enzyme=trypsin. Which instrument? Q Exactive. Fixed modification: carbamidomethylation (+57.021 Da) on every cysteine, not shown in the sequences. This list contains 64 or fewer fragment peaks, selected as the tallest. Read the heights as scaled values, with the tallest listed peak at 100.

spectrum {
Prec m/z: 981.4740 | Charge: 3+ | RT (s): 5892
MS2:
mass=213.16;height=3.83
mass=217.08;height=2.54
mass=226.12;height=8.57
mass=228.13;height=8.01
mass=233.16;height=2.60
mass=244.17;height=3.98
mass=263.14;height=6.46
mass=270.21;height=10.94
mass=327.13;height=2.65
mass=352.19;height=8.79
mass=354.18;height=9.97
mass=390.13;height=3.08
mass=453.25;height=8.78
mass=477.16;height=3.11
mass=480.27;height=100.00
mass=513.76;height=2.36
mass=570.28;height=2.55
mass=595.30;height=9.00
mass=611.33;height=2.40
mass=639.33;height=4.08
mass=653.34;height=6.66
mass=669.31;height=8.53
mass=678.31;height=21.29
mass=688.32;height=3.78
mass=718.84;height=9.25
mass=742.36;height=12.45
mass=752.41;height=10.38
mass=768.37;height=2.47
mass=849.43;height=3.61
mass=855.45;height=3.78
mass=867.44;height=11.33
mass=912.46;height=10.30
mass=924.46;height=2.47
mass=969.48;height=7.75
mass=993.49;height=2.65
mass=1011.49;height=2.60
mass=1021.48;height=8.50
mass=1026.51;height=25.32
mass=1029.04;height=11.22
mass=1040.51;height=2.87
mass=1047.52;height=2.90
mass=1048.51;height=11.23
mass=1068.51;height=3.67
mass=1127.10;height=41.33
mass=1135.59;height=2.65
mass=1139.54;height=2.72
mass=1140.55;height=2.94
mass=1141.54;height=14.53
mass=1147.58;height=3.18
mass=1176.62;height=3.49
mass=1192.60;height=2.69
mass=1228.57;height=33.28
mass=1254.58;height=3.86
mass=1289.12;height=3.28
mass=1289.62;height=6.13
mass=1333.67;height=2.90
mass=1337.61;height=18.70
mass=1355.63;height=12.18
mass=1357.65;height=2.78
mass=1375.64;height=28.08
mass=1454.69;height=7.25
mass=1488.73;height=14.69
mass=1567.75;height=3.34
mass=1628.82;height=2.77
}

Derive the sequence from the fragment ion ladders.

Neutral mass 2941.400 Da (precursor m/z 981.4740, 3+).

The y series goes from the C-terminus, and its starting value is water plus a proton (19.018):
y 480.27: +461.25 = a stretch that the mass alone does not identify
y 595.30: +115.03 = D
y 742.36: +147.06 = F
y 855.45: +113.09 = L/I
y 912.46: +57.01 = G
y 969.48: +57.02 = G
y 1026.51: +57.03 = G
y 1141.54: +115.03 = D
y 1228.57: +87.03 = S
y 1375.64: +147.07 = F
y 1488.73: +113.09 = L/I
End of the y ladder to MH+: 1453.68 = a stretch that the mass alone does not identify

b series read N-terminus first; origin at a proton (1.007):
b 453.25: +452.24 = a stretch that the mass alone does not identify
b 639.33: +186.08 = W
b 752.41: +113.08 = L/I
b 867.44: +115.03 = D
b 924.46: +57.02 = G
b 1011.49: +87.03 = S
b 1068.51: +57.02 = G
b 1139.54: +71.03 = A
b 1254.58: +115.04 = D
b 1355.63: +101.05 = T
b 1454.69: +99.06 = V
b 1567.75: +113.06 = L/I

That gives [452.24]WLDGSGADTVLFSDGGGLFD[461.25]; these steps do not settle the rest. Leu and Ile weigh the same, so both are written L.

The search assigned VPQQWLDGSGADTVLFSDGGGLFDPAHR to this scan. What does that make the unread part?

452.24 = VPQQ (calculated 452.238)
461.25 = PAHR (calculated 461.250)
Calculated mass 2941.399 Da; observed 2941.400 Da.

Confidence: 90%
Next best: PVQQWLDGSGADTVLFSDGGGLFDPAHR, 10%
Annotation (first sequence): 213.16: int. VL, 217.08: int. DT, 226.12: int. PQ, 228.13: int. GGL, 354.18: int. PQQ, 453.25: b4+, 480.27: y4+, 513.76: y10++, 595.30: y5+, 611.33: a5+, 639.33: b5+, 653.34: int. PQQWL, 688.32: y13++, 742.36: y6+, 752.41: b6+, 768.37: int. PQQWLD, 849.43: b7-H2O+, 855.45: y7+, 867.44: b7+, 912.46: y8+, 924.46: b8+, 969.48: y9+, 993.49: b9-H2O+, 1011.49: b9+, 1026.51: y10+, 1068.51: b10+, 1139.54: b11+, 1140.55: b11+ M+1, 1141.54: y11+, 1228.57: y12+, 1254.58: b12+, 1337.61: b13-H2O+, 1355.63: b13+, 1357.65: y13-H2O+, 1375.64: y13+, 1454.69: b14+, 1488.73: y14+, 1567.75: b15+